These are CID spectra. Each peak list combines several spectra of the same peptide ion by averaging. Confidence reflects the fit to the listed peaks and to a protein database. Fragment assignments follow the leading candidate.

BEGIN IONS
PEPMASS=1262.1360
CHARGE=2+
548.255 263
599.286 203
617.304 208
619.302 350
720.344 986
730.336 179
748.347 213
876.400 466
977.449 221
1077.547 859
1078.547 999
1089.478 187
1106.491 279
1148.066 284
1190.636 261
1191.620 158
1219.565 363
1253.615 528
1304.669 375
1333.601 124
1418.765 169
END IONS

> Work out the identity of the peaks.
548.26 [y6], 619.30 [y7], 720.34 [y8], 1077.55 [y11], 1190.64 [y12], 1304.67 [y13], 1148.07 [y22 2+], 617.30 [b6], 748.35 [b7], 876.40 [b8], 977.45 [b9], 1106.49 [b10], 1219.57 [b11], 1333.60 [b12], 599.29 [b6-H2O], 730.34 [b7-H2O], 1089.48 [b10-NH3], 1253.62 [precursor-NH3 2+], 1078.55 [y11 isotope], 1191.62 [y12 isotope]

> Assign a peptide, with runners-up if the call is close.
VELSSTMQTEINLPFITADASGAK
Certainty: firm, 99%